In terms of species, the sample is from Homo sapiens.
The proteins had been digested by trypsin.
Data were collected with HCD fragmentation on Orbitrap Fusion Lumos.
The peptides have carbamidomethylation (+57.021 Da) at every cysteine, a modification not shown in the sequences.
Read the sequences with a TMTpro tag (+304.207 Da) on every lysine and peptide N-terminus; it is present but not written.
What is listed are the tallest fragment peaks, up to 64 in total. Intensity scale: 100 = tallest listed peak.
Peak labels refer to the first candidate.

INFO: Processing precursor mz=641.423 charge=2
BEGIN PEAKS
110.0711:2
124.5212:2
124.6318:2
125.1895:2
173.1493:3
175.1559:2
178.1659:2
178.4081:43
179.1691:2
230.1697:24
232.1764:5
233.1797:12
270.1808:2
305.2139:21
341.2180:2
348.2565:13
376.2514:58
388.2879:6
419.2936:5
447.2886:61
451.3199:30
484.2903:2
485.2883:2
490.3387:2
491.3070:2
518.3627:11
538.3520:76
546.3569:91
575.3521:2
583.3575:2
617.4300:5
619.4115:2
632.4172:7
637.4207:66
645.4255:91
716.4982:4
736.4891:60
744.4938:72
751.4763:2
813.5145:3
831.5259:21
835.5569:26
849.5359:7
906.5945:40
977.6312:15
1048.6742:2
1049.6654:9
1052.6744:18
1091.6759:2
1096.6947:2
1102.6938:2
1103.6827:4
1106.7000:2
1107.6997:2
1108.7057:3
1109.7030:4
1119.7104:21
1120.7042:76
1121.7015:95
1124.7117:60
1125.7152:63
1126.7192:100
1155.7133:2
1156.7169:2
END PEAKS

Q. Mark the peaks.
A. 270.1808: internal AVV, 305.2139: cleaved tag, 348.2565: a1, 376.2514: b1, 419.2936: a2, 447.2886: b2, 451.3199: y1, 518.3627: a3, 538.3520: y2, 546.3569: b3, 617.4300: a4, 619.4115: y3-18, 632.4172: precursor-18^2, 637.4207: y3, 645.4255: b4, 716.4982: a5, 736.4891: y4, 744.4938: b5, 813.5145: b6-18, 831.5259: b6, 835.5569: y5, 906.5945: y6

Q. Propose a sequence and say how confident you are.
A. AAVVVSK (0.99)